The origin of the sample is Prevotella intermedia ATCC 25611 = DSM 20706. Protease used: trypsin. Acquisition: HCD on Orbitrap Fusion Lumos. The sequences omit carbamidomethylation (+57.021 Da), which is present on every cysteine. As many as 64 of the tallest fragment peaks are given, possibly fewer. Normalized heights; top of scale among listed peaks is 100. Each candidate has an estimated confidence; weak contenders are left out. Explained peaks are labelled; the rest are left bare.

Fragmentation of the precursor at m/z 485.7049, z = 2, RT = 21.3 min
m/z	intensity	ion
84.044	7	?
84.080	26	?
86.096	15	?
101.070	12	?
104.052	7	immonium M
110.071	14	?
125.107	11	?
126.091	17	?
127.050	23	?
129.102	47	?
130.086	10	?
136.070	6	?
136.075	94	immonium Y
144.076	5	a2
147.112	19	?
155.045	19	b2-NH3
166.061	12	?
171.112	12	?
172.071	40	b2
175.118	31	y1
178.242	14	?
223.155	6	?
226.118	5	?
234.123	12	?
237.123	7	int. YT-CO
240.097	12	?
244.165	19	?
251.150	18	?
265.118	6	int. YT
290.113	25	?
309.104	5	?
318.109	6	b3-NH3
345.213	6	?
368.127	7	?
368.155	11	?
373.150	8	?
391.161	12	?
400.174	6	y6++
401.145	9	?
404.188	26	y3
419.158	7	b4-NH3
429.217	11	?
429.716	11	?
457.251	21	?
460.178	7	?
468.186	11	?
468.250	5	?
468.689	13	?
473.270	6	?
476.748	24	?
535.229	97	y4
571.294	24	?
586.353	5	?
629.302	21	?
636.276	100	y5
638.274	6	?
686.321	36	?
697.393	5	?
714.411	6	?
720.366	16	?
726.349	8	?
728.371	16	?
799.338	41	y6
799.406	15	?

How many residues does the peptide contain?
The peptide is 8 residues long.

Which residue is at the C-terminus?
R = arginine.

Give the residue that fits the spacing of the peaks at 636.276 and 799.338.
Gap of 163.062 observed, consistent with residue mass 163.063 for tyrosine (Y).

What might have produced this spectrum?
GNYTMNDR (99%)
Another precursor seems to contribute: QQQIQTPK (2+), giving 147.11: y1, 244.17: y2, 345.21: y3, 473.27: y4, 586.35: y5, 714.41: y6